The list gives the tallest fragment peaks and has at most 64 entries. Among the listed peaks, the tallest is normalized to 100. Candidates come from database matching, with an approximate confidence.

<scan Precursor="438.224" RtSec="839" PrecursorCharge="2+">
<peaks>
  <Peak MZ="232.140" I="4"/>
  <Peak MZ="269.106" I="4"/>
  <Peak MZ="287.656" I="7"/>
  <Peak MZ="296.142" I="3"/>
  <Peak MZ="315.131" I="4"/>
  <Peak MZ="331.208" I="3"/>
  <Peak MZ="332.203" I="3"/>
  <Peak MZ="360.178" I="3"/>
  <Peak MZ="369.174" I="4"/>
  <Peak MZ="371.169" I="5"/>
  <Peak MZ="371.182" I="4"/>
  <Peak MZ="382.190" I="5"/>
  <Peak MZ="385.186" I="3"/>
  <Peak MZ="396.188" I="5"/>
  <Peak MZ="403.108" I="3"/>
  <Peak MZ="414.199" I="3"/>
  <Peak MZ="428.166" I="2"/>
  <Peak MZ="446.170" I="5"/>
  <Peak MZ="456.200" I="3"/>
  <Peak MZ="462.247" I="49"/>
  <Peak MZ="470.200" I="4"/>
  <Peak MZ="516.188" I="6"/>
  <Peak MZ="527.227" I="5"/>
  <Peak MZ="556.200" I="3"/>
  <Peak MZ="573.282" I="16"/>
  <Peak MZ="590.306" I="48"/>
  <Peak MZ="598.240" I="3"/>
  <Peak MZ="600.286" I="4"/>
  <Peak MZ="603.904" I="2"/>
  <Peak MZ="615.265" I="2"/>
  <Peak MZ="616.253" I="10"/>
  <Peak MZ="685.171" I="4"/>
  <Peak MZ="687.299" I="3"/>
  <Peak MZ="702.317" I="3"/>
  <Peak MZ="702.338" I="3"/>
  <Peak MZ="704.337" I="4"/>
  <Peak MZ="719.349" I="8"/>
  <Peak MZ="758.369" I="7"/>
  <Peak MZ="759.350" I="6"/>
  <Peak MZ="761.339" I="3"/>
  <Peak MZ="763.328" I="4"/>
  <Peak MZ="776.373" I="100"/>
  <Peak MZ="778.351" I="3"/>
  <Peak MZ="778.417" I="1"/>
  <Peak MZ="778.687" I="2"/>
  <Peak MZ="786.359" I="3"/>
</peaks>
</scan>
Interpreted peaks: y2 = 232.140, internal GEQ = 315.131, y3 = 331.208, y6++ = 360.178, b4-H2O = 396.188, b4 = 414.199, internal GEQM = 446.170, y4 = 462.247, b5-H2O = 527.227, y5-NH3 = 573.282, y5 = 590.306, y6-NH3 = 702.317, y6 = 719.349, y7-NH3 = 759.350, y7 = 776.373
Suggested sequence: VGEQMVGR
Certainty: 0.99
Other contenders: -
Modifications: none
Elemental formula: C35H62N12O12S
Intensity explained: 69%
Bond coverage: 6 of 7
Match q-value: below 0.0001
Precursor neutral mass: 874.433 Da

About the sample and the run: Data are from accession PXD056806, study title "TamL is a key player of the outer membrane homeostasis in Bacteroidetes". In terms of species, the sample is from Flavobacterium johnsoniae. Sample conditions: medium: CYE medium. The enzyme used for digestion was trypsin. Tandem mass spectra were obtained on timsTOF Pro.